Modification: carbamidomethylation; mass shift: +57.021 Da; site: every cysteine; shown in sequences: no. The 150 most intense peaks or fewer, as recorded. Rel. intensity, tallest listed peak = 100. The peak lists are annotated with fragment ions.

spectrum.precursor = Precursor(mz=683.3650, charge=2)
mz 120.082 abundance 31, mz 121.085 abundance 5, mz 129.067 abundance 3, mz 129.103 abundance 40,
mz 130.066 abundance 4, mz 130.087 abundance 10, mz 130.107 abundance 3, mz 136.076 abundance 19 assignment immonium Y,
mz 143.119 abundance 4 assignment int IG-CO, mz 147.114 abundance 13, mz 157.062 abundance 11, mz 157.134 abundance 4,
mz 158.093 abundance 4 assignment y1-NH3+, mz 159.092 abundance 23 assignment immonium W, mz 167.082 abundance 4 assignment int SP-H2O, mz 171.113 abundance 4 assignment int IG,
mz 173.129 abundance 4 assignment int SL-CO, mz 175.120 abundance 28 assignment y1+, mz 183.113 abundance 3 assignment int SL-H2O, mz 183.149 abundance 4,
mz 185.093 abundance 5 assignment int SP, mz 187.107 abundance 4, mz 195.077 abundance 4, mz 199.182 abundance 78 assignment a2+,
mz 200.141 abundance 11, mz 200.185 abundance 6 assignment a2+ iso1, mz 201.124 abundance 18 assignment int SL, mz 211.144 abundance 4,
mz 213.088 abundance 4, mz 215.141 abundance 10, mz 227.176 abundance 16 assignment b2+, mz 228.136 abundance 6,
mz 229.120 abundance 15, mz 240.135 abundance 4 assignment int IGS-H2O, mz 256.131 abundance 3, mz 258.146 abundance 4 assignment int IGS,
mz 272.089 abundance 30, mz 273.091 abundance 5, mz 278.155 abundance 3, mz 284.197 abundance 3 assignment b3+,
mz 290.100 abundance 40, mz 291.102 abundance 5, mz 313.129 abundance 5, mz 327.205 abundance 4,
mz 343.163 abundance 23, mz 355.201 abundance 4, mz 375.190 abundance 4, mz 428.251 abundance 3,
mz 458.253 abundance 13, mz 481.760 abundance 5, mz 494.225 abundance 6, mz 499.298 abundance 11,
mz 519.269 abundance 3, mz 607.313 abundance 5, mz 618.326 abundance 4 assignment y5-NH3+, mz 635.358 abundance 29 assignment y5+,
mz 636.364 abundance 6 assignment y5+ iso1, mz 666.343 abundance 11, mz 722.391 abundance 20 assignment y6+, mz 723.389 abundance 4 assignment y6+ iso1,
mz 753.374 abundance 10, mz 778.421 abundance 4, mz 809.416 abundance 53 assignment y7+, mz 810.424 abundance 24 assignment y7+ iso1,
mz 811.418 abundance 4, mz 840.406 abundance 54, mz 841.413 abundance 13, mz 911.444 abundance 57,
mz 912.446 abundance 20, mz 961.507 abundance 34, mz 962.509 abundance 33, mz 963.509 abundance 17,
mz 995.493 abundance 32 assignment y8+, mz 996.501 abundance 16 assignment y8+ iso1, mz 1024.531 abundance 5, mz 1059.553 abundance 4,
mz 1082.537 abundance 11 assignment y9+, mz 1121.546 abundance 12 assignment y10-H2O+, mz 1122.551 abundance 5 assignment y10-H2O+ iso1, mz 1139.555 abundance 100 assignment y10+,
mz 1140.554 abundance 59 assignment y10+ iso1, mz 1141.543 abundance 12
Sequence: LIGSWSSPYSLR - near certain
Chemical formula: C63H96N16O18
Monoisotopic mass: 1364.7089 Da
Precursor mass error: +4.8 ppm
Stretches of unproven order: P8-L11

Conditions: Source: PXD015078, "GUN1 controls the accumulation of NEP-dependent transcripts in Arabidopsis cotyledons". This sample is of Arabidopsis thaliana origin. Recorded for this sample: strain: Col-0; genotype: wild type; material: seedlings (cotyledons); treatment: none (no lincomycin); time: 6 days after sowing; extract: soluble protein fraction. The protease used was trypsin. The mass spectrometer used for acquisition was Q Exactive.